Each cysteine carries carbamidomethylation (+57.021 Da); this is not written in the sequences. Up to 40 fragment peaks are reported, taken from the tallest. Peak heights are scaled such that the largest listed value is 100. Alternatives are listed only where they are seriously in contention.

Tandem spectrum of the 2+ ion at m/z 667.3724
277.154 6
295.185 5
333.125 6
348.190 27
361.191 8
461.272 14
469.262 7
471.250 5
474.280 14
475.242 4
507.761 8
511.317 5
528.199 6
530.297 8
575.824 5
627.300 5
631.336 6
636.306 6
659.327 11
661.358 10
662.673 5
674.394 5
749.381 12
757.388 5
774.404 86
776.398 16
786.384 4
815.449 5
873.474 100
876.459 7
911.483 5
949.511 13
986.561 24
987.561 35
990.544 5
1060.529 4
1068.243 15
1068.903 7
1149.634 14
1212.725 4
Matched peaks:
277.154 int(LY)
348.190 b3+
361.191 y2+
461.272 b4+
474.280 y3+
674.394 b6+
757.388 y5-NH3+
774.404 y5+
873.474 y6+
986.561 y7+
1149.634 y8+
Peptide call: ALYLVNWIWR - 99%
PTMs: none; Formula: C67H96N16O13; Error: -3.0 ppm; Cleavages seen: 7 of 9; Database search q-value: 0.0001; Protein: ER lumen protein-retaining receptor 2 (KDELR2, P33947); Neutral mass: 1332.730 Da

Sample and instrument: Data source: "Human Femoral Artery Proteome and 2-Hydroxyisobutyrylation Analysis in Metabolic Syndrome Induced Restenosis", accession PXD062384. Sample from Homo sapiens. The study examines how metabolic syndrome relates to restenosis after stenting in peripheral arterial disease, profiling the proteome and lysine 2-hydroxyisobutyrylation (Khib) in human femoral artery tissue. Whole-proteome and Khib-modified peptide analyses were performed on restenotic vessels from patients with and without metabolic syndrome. Protease used: trypsin. The instrument was timsTOF Pro. Charge deconvolution was applied to those fragments whose charge was readable.